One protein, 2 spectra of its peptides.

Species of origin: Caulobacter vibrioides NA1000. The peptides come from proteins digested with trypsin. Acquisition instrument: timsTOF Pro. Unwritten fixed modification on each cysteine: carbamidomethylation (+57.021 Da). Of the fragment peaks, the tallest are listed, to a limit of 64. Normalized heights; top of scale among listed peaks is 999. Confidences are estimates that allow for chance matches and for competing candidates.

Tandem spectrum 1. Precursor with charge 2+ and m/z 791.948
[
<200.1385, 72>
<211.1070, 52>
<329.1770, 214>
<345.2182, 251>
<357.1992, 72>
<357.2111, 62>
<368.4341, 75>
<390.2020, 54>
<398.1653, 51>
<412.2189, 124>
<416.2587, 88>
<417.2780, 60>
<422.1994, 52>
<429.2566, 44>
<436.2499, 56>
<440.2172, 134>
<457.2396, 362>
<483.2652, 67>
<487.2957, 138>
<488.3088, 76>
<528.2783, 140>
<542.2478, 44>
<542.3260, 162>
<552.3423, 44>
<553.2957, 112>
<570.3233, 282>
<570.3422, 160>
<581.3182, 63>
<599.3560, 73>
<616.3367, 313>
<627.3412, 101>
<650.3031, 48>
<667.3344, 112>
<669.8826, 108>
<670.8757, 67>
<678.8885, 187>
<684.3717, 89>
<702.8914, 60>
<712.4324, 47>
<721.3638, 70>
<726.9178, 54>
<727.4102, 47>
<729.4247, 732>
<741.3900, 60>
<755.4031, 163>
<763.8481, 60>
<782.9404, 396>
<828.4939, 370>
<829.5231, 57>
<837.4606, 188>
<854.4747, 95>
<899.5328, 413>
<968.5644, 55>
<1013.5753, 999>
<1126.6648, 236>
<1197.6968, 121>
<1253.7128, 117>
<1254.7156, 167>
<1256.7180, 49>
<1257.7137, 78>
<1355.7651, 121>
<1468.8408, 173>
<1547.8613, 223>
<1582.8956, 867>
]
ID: NLTGAINAVIEAAGLR (99%)
Labelled peaks: 1013.58 = y10; 1582.90 = precursor; 729.42 = y7; 899.53 = y9; 782.94 = precursor-H2O^2; 828.49 = y8; 457.24 = b5; 616.34 = y6; 570.32 = b6; 345.22 = y3; 1126.66 = y11; 329.18 = b3; 837.46 = b9-NH3; 1468.84 = y15; 1254.72 = y13; 755.40 = b8; 542.33 = a6; 487.30 = y5; 440.22 = b5-NH3; 1197.70 = y12; 1355.77 = y14; 553.30 = b6-NH3; 667.33 = b7-NH3; 669.88 = y14-NH3^2; 854.47 = b9; 684.37 = b7; 416.26 = y4; 599.36 = y12^2; 200.14 = a2; 211.11 = b2-NH3; 727.41 = a8

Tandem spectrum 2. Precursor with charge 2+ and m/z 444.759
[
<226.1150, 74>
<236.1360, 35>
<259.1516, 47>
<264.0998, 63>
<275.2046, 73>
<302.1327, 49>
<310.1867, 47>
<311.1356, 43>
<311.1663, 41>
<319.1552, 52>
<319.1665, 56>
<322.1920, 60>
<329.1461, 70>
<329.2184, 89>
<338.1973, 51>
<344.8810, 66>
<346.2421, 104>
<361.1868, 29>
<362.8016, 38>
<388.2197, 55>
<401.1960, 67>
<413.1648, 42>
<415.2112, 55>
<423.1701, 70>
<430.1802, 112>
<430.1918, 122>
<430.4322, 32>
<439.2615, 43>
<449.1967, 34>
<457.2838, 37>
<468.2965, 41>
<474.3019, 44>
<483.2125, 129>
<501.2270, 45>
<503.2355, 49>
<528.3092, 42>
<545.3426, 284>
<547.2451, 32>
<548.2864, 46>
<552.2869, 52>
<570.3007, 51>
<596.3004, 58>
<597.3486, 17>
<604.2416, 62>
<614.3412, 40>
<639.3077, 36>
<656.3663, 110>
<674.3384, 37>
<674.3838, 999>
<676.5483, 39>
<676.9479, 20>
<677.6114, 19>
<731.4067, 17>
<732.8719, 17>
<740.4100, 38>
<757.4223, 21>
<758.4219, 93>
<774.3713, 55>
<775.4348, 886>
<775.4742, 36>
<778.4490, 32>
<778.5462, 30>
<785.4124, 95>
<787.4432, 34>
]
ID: LTEAQAKK (99%)
Labelled peaks: 674.38 = y6; 775.43 = y7; 545.34 = y5; 430.19 = int. TEAQ; 656.37 = y6-H2O; 346.24 = y3; 329.22 = y3-NH3; 275.20 = y2; 329.15 = int. EAQ; 596.30 = b6-H2O; 388.22 = y7^2; 415.21 = b4; 302.13 = int. TEA; 474.30 = y4; 311.14 = int. EAQ-H2O; 528.31 = y5-NH3; 457.28 = y4-NH3; 757.42 = y7-H2O

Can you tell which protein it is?
Nucleoside diphosphate kinase (ndk, B8GW43).

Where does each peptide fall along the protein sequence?
NLTGAINAVIEAAGLR (17-32), LTEAQAKK (41-48).

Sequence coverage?
Residues covered: 24; residues in the protein: 139; coverage: 17%.